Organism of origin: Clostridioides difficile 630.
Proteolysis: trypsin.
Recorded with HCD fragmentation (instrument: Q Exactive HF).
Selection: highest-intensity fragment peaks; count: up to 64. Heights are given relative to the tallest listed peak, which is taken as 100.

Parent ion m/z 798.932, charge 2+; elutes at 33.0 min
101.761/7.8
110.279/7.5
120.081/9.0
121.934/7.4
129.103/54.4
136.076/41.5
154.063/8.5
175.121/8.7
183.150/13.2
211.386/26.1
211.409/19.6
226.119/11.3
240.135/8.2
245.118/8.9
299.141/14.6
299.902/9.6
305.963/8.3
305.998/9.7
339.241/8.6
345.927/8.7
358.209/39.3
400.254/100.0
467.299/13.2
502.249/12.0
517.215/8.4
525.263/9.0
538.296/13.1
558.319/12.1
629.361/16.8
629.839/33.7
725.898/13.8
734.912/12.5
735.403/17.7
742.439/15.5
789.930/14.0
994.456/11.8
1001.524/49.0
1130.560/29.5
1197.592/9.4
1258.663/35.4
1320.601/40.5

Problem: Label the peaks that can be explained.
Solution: 129.103 = y1-H2O | 226.119 = b2 | 339.241 = int PIK | 400.254 = y4 | 467.299 = b4 | 558.319 = y6 | 629.361 = y7 | 629.839 = y13++ | 725.898 = y15-H2O++ | 734.912 = y15++ | 742.439 = y8 | 789.930 = parent-H2O++ | 1001.524 = y11 | 1130.560 = y12 | 1197.592 = b12 | 1258.663 = y13

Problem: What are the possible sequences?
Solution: [+57.0215]-APIKESGDIAGTPGVK, 85%

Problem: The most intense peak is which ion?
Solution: Identity of m/z 400.254: y4 - the last 4 residues (PGVK), charge 1+.

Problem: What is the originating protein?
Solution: Phosphate propanoyltransferase (CD630_26830, Q183B8), residues 85 to 100.

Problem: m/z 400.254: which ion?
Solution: The annotation at m/z 400.254 is y4, which stands for the last 4 residues (PGVK), charge 1+.